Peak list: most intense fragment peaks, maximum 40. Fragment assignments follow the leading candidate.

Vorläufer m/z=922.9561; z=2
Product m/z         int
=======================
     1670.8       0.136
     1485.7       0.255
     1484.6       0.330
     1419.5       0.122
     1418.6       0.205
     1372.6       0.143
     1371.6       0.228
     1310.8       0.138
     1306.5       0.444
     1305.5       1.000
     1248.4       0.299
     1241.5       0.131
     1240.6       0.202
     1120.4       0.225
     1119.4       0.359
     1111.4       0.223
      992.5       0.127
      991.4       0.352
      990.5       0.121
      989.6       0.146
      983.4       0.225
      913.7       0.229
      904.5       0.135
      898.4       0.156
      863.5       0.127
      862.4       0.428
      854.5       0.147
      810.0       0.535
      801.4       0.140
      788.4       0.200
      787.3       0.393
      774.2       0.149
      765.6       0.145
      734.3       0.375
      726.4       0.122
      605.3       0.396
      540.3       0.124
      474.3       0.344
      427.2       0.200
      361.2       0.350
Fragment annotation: 361.2 y3, 474.3 y4, 605.3 y5, 734.3 y6, 862.4 y7, 991.4 y8, 1119.4 y9, 1248.4 y10, 1305.5 y11, 1418.6 y12, 774.2 y13 2+, 810.0 y14 2+, 427.2 b4, 540.3 b5, 726.4 b7, 854.5 b8, 983.4 b9, 1111.4 b10, 1240.6 b11, 1371.6 b12, 1484.6 b13, 1670.8 b15, 913.7 parent-H2O 2+, 863.5 y7 isotope, 992.5 y8 isotope, 1120.4 y9 isotope, 1241.5 b11 isotope, 1306.5 y11 isotope, 1372.6 b12 isotope, 1419.5 y12 isotope, 1485.7 b13 isotope
Top candidate: IIAELGEQEQEMLGER
Match probability: 99%
Alternative assignments: n/a
Modifications: none
Formula: C77H129N21O29S
Mass error: -0.5 ppm
Explained intensity: 84%
Bonds covered: 13 of 15
Observed mass: 1843.898 Da
Order not fixed by the main ion series: G14-E15

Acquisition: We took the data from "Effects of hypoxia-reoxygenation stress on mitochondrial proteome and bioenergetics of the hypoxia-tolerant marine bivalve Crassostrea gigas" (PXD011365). Material from Magallana gigas was analysed. Experimental condition: material: gill mitochondria; extract: phosphoprotein-enriched mitochondrial proteins. The proteins were cleaved with trypsin. MS2 resolution: low (0.5 m/z tolerance).